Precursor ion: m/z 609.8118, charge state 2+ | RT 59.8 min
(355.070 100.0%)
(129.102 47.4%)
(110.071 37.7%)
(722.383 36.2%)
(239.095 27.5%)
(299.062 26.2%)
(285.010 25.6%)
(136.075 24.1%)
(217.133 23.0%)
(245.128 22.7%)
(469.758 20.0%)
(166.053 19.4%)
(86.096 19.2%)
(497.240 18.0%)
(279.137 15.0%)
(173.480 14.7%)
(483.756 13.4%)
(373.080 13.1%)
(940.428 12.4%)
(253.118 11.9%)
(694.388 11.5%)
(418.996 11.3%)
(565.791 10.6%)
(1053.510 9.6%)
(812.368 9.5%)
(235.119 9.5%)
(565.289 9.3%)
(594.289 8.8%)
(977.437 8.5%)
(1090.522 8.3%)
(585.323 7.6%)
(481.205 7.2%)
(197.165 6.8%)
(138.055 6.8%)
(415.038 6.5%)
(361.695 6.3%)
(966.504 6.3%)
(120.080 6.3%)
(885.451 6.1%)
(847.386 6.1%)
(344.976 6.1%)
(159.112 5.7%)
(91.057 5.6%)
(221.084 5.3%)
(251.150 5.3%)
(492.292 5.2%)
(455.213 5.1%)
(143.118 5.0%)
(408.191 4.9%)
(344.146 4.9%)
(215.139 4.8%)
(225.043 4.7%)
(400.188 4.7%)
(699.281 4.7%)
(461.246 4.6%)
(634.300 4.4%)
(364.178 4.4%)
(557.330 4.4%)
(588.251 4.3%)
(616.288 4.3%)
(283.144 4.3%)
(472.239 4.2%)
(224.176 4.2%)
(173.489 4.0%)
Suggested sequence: KLDDIHPFYA (99%)
Formula: C58H83N13O16 | Calculated mass: 1217.6081 Da | Bonds covered: 8 of 9 | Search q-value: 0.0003 | Protein match: GTP-binding protein 4 (GTPBP4, Q9BZE4) | Organism: Homo sapiens | Measured neutral mass: 1217.609 Da | Residues the ladder does not order: none
Peak labels: 253.118 y2, 400.188 y3, 497.240 y4, 634.300 y5, 977.437 y8, 1090.522 y9, 472.239 b4, 585.323 b5, 722.383 b6, 361.695 b6++, 966.504 b8, 483.756 b8++, 565.289 b9++, 224.176 b2-H2O, 455.213 b4-NH3, 557.330 a5, 694.388 a6, 344.146 int(LDD), 408.191 int(PFY), 481.205 int(DDIH), 86.096 imm. L/I, 110.071 imm. H, 120.080 imm. F, 136.075 imm. Y, 565.791 b9++ isotope

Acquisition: Sample organism: Homo sapiens. Recorded for this sample: run type: fraction series; strain: SK-N-MC expressing HLA-A*02:01; material: cells; health: Ewing sarcoma; treatment: interferon gamma; dose: 100 IU/mL; time: 24 h; extract: HLA class I peptides (bb7.2 immunoprecipitation); fraction: 2. The samples were not digested with a protease. Instrument = Orbitrap Fusion; fragmentation = HCD.